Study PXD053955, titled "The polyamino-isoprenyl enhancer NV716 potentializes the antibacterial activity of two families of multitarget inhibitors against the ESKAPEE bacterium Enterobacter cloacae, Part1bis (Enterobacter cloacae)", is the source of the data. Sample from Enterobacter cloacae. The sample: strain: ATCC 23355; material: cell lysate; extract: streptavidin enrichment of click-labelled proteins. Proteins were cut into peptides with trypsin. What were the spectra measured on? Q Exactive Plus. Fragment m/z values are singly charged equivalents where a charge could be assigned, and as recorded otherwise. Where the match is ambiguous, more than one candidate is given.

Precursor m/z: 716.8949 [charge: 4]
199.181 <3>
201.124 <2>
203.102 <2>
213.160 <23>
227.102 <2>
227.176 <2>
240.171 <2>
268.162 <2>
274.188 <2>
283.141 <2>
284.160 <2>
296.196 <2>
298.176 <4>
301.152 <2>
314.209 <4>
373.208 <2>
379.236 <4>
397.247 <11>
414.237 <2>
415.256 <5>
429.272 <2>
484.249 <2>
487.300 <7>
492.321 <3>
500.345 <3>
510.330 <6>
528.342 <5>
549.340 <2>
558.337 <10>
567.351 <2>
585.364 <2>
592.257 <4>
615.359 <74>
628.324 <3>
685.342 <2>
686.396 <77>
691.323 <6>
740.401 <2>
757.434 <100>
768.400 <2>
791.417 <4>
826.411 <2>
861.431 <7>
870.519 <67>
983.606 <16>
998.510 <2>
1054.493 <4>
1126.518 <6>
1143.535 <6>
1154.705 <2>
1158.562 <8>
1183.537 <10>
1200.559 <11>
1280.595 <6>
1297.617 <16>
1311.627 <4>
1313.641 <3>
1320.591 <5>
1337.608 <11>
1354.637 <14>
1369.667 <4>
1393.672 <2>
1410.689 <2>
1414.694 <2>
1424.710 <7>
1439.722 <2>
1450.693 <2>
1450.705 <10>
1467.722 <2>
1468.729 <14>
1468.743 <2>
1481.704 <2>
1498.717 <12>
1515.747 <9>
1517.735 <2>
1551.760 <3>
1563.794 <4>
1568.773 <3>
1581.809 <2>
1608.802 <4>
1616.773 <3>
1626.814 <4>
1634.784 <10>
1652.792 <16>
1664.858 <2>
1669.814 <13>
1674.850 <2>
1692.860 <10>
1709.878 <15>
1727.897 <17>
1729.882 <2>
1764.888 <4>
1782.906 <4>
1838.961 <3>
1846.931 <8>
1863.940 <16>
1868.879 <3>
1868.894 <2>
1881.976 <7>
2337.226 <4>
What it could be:
1. IVTTLGPATDRDNNLEK[Carbamyl]IIAAGANVVR | 90%
Explained intensity: 56%
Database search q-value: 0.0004
Order taken from the database: I1-V2, P7-N14, N24-V25, V26-R27
Fragment assignments: y8 757.43, y7 686.40, y6 615.36, y9 870.52, b2 213.16, y10 983.61, b4-H2O 397.25, y5 558.34, b16-H2O 1692.86, y4 487.30, b17 1881.98, b5-H2O 510.33, b4 415.26, b5 528.34, b3 314.21, y22 2337.23, b15^2 791.42, a5 500.35, int. II-CO 199.18, y2 274.19, b6-H2O 567.35, int. II 227.18, int. VT 201.12, b14 1468.74, int. EK[Carbamyl] 301.15, int. LEK[Carbamyl] 414.24, b6 585.36, int. EK[Carbamyl]-H2O 283.14, b3-H2O 296.20, y11 1154.71, int. TTLG 373.21, int. TT 203.10, y8-NH3 740.40